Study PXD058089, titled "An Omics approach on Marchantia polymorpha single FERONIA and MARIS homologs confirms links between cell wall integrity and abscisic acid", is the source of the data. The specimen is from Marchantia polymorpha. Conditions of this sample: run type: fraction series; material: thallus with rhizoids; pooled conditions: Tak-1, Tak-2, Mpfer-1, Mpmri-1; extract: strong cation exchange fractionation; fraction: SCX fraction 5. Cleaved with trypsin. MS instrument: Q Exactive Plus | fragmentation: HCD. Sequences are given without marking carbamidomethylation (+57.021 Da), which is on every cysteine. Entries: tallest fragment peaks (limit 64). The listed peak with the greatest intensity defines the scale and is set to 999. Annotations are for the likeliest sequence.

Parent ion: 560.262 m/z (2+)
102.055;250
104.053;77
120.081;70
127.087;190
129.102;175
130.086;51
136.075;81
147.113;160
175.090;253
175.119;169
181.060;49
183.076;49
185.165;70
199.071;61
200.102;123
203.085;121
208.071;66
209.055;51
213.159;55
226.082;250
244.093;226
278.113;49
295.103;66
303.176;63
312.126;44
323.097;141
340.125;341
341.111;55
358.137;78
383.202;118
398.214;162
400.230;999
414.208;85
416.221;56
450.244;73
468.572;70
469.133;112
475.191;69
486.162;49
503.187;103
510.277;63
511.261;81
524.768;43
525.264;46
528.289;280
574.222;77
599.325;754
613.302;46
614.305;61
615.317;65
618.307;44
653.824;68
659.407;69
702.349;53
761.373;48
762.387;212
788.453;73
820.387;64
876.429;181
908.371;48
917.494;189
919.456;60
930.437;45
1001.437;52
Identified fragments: no ion series assigned
Proposed peptides: no confident match
Measured neutral mass: 1118.509 Da